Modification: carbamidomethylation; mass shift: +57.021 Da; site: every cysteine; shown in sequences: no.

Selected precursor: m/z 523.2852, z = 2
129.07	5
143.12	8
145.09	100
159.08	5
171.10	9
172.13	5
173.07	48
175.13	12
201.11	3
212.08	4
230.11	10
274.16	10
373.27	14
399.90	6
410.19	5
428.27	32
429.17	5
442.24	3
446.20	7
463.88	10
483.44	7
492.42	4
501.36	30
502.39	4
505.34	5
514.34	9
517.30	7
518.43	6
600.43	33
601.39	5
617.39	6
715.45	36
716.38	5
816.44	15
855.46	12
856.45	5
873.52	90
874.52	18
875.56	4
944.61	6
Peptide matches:
* TAGTDVQVVR (99%)
Molecular formula: C43H76N14O16
Mass error: -0.5 ppm
Matched intensity: 86%
Observed mass: 1044.556 Da
Fragment matches:
129.07	5 <n/a>
143.12	8 <n/a>
145.09	100 <a2>
159.08	5 <n/a>
171.10	9 <n/a>
172.13	5 <n/a>
173.07	48 <b2>
175.13	12 <y1>
201.11	3 <n/a>
212.08	4 <b3-H2O>
230.11	10 <b3>
274.16	10 <y2>
373.27	14 <y3>
399.90	6 <n/a>
410.19	5 <n/a>
428.27	32 <b5-H2O or y8-H2O++>
429.17	5 <n/a>
442.24	3 <n/a>
446.20	7 <b5>
463.88	10 <y9-H2O++>
483.44	7 <y4-H2O>
492.42	4 <n/a>
501.36	30 <y4>
502.39	4 <y4 isotope>
505.34	5 <n/a>
514.34	9 <p-H2O++>
517.30	7 <a6>
518.43	6 <n/a>
600.43	33 <y5>
601.39	5 <y5 isotope>
617.39	6 <n/a>
715.45	36 <y6>
716.38	5 <y6 isotope>
816.44	15 <y7>
855.46	12 <y8-H2O>
856.45	5 <n/a>
873.52	90 <y8>
874.52	18 <y8 isotope>
875.56	4 <n/a>
944.61	6 <y9>

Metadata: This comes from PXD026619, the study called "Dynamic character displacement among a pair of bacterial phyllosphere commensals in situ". Species listed for the study: Rhizobium sp. Leaf68 and Sphingomonas sp. Leaf257. Digestion: trypsin. MS instrument: Orbitrap Fusion | fragmentation: HCD. The fragment scans are low resolution (about ±0.5 m/z).